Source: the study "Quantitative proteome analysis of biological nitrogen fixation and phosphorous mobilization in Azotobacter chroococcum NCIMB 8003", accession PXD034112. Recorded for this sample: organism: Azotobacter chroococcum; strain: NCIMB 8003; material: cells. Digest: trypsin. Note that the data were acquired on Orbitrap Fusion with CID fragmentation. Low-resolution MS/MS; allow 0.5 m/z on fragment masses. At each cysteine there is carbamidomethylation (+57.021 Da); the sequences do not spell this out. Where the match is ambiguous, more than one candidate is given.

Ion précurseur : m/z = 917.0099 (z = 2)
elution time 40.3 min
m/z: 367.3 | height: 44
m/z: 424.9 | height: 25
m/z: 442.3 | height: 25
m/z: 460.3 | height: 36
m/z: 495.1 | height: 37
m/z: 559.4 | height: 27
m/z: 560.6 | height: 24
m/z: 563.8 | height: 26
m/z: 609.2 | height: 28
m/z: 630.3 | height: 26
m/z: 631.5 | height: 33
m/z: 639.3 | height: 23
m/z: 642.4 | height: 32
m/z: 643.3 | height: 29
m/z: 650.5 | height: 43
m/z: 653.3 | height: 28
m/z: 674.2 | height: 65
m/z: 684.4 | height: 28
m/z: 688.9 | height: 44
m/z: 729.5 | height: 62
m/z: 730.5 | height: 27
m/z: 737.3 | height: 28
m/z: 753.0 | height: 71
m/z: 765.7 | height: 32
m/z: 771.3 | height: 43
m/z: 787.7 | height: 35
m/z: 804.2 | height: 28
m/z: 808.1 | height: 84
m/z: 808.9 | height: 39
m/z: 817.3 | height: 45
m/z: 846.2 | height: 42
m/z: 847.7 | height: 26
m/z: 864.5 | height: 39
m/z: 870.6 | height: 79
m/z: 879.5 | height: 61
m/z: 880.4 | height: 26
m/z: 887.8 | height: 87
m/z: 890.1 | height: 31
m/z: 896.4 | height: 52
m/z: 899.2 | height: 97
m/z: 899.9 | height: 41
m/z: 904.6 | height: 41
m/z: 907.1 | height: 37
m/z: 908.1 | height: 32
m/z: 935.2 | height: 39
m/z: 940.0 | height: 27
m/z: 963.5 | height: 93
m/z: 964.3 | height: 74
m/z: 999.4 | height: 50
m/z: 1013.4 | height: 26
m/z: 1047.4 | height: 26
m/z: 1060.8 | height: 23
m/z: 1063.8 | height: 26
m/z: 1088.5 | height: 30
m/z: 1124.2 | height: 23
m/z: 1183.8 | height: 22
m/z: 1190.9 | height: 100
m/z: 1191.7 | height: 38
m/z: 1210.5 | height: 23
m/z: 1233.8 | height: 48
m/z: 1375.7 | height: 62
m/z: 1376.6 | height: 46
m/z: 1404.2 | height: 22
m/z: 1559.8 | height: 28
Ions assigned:
- y4, 460.3
- y5 +V, 559.4
- y6 +A, 630.3
- y7 +V, 729.5
- y9 +SF, 963.5
- y11 +QV, 1190.9
- y13 +GQ, 1375.7
- y14++ +E, 753.0
- y15++ +Q, 817.3
- b7, 771.3
- b8 +V, 870.6
- y4-H2O, 442.3
- y7 isotope, 730.5
- y13 isotope, 1376.6
Top hit: SLQEGQQVSFVAVKGQK, 99%
Calculated monoisotopic mass: 1831.9792 Da
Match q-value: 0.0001
Neutral mass: 1832.005 Da
Residues the ladder does not order: S1-L2, G5-Q6, S9-F10, K14-K17